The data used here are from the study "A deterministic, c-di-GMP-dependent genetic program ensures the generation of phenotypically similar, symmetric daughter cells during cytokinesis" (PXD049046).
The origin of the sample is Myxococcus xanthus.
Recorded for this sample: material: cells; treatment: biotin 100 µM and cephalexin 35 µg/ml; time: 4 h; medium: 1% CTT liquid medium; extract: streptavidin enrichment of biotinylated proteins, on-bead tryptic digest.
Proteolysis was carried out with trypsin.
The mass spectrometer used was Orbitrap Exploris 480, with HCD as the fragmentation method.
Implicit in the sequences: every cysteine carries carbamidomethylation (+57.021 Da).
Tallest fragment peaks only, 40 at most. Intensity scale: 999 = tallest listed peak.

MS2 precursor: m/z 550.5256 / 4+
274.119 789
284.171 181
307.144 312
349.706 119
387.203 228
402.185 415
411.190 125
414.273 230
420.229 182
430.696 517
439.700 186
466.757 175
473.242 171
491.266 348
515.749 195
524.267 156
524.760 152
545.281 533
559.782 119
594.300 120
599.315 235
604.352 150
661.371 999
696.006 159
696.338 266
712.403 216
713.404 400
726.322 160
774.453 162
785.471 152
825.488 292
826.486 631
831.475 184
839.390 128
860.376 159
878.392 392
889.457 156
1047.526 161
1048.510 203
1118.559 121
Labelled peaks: 349.706 (y6²⁺) | 414.273 (y4) | 466.757 (y8²⁺) | 515.749 (y9-NH3²⁺) | 524.267 (y9²⁺) | 559.782 (y10²⁺) | 696.006 (y19³⁺) | 696.338 (y19³⁺ isotope) | 839.390 (b8) | 1047.526 (y9) | 1118.559 (y10)
Candidates:
#1 LSSQHSQALEAN[+0.9840]YAHFPGLK - 0.90
Chemical formula: C98H147N27O31 | Calculated monoisotopic mass: 2198.0756 Da | Mass error: -1.1 ppm | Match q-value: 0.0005 | Order not fixed by the main ion series: S2-A8, L9-E10, Y13-A14, H15-F16, P17-K20